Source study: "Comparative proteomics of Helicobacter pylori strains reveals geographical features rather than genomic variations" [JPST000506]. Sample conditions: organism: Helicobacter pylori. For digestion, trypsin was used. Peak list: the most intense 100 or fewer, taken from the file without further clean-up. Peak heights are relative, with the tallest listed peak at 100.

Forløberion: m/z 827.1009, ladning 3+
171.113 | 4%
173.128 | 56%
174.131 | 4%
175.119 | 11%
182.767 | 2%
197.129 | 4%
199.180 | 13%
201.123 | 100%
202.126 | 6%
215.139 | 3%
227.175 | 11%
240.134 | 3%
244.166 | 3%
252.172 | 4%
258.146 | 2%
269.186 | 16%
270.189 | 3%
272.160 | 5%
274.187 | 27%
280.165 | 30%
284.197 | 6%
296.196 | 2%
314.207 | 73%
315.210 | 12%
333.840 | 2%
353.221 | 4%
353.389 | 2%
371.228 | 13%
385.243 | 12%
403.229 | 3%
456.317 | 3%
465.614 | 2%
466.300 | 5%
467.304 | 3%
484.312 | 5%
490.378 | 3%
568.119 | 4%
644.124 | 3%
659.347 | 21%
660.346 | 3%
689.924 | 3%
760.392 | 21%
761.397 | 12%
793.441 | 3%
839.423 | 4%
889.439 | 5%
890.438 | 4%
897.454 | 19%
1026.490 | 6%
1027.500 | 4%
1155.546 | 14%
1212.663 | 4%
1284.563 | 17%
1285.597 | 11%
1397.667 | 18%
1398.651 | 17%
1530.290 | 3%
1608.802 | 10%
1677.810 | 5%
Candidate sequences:
  [+57.0215]-SLLLGLMSPIIEEEHTGQAEVR 25%
  SLLLGLM[+57.0215]SPIIEEEHTGQAEVR 20%
  [+57.0215]-SILLGLMSPIIEEEHTGQAEVR 10%
  other 45%
Precursor neutral mass: 2478.281 Da
Interpreted peaks (best match):
175.12 y1
274.19 y2
403.23 y3
659.35 y6
760.39 y7
897.45 y8
1026.49 y9
1155.55 y10
1397.67 y12
258.15 b2
371.23 b3
484.31 b4
1677.81 y15-NH3
240.13 b2-H2O
353.22 b3-H2O
466.30 b4-H2O
456.32 a4
284.20 int LLG
467.30 b4-H2O M+1
660.35 y6 M+1
761.40 y7 M+1
1027.50 y9 M+1